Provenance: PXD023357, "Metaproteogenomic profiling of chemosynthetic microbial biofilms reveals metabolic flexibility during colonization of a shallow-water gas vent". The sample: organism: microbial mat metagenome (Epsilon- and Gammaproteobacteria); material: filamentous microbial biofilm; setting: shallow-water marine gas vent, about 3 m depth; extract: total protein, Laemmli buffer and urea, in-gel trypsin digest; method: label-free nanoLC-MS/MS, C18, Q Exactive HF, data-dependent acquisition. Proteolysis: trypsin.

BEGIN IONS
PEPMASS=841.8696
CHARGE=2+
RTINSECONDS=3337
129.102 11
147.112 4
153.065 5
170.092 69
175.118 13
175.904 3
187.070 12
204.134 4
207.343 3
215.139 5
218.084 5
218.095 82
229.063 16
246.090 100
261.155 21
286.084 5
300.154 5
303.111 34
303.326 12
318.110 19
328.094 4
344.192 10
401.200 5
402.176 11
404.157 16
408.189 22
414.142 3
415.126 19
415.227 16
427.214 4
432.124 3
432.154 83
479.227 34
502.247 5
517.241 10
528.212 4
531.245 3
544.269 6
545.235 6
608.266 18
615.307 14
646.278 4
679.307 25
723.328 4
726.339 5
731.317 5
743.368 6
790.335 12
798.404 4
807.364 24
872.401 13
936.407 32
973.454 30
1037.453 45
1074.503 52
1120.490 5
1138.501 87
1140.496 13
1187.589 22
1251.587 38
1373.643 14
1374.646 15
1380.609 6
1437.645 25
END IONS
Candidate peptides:
* NMGEITTEQAESMGGK, 99%
Modifications: none
Mass error: -2.4 ppm
Cleavages seen: 13 of 15
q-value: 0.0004
Precursor neutral mass: 1681.725 Da
Order taken from the database: N1-M2, S12-M13
Annotated peaks:
| m/z | ion |
|---|---|
| 129.102 | y1-H2O+ |
| 147.112 | y1+ |
| 187.070 | int GE |
| 204.134 | y2+ |
| 215.139 | int IT |
| 218.095 | a2+ |
| 229.063 | b2-NH3+ |
| 246.090 | b2+ |
| 261.155 | y3+ |
| 286.084 | b3-NH3+ |
| 300.154 | int GEI |
| 303.111 | b3+ |
| 318.110 | int MGE |
| 401.200 | int GEIT |
| 404.157 | a4+ |
| 414.142 | b4-H2O+ |
| 415.126 | b4-NH3+ |
| 432.154 | b4+ |
| 479.227 | y5+ |
| 517.241 | a5+ |
| 528.212 | b5-NH3+ |
| 545.235 | b5+ |
| 608.266 | y6+ |
| 646.278 | b6+ |
| 679.307 | y7+ |
| 790.335 | y8-NH3+ |
| 807.364 | y8+ |
| 936.407 | y9+ |
| 1037.453 | y10+ |
| 1120.490 | y11-H2O+ |
| 1138.501 | y11+ |
| 1251.587 | y12+ |
| 1437.645 | y14+ |